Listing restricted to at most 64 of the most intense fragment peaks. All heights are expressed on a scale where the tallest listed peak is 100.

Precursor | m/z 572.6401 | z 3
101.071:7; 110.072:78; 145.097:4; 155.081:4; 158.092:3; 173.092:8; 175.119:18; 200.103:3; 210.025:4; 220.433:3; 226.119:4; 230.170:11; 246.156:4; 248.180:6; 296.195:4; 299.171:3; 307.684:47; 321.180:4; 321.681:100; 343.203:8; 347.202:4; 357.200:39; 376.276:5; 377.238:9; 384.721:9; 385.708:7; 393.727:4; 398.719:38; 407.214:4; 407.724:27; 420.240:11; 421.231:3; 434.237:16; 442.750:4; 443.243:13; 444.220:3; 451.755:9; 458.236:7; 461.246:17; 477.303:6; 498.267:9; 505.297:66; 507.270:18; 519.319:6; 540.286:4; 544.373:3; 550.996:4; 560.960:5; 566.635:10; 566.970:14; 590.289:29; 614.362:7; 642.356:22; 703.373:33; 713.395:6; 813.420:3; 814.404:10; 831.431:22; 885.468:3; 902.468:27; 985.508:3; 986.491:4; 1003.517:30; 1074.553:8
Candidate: [TMT6plex]-FQHATAQLENTAR [0.99]
Elemental formula: C71[13C]4H119N22[15N]O23 | Theoretical neutral mass: 1714.8954 Da | Mass error: +1.8 ppm | Matched intensity: 82% | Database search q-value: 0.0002 | Protein: Large ribosomal subunit protein uL29 (rpmC, A0A6P1ZGC1) | Position in protein: 30-42 | Species: Oceanidesulfovibrio marinus | Neutral mass: 1714.898 Da
Ion assignments:
101.071:7 "immonium Q"; 110.072:78 "immonium H"; 145.097:4 "int(AT-28)"; 155.081:4 "int(AT-18)"; 158.092:3 "y1-17"; 173.092:8 "int(AT)"; 175.119:18 "y1"; 200.103:3 "int(AQ)"; 210.025:4 "unknown"; 220.433:3 "unknown"; 226.119:4 "unknown"; 230.170:11 "intact tag"; 246.156:4 "y2"; 248.180:6 "unknown"; 296.195:4 "unknown"; 299.171:3 "unknown"; 307.684:47 "unknown"; 321.180:4 "unknown"; 321.681:100 "b3^2"; 343.203:8 "unknown"; 347.202:4 "y3"; 357.200:39 "b4^2"; 376.276:5 "unknown"; 377.238:9 "b1"; 384.721:9 "unknown"; 385.708:7 "unknown"; 393.727:4 "unknown"; 398.719:38 "b5-18^2"; 407.214:4 "y7-18^2"; 407.724:27 "b5^2"; 420.240:11 "unknown"; 421.231:3 "unknown"; 434.237:16 "b6-18^2"; 442.750:4 "unknown"; 443.243:13 "b6^2"; 444.220:3 "y4-17"; 451.755:9 "unknown"; 458.236:7 "unknown"; 461.246:17 "y4"; 477.303:6 "a2"; 498.267:9 "b7-18^2"; 505.297:66 "b2"; 507.270:18 "b7^2"; 519.319:6 "unknown"; 540.286:4 "unknown"; 544.373:3 "unknown"; 550.996:4 "unknown"; 560.960:5 "unknown"; 566.635:10 "precursor-18^3"; 566.970:14 "precursor-18^3 M+1"; 590.289:29 "y5"; 614.362:7 "a3"; 642.356:22 "b3"; 703.373:33 "y6"; 713.395:6 "b4"; 813.420:3 "y7-18"; 814.404:10 "y7-17"; 831.431:22 "y7"; 885.468:3 "unknown"; 902.468:27 "y8"; 985.508:3 "y9-18"; 986.491:4 "y9-17"; 1003.517:30 "y9"; 1074.553:8 "y10"

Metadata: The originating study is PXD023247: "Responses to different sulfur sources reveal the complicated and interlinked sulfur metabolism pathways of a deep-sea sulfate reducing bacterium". The sample under study is from Oceanidesulfovibrio marinus. Enzyme: trypsin. Instrument: Q Exactive Plus; fragmentation: HCD.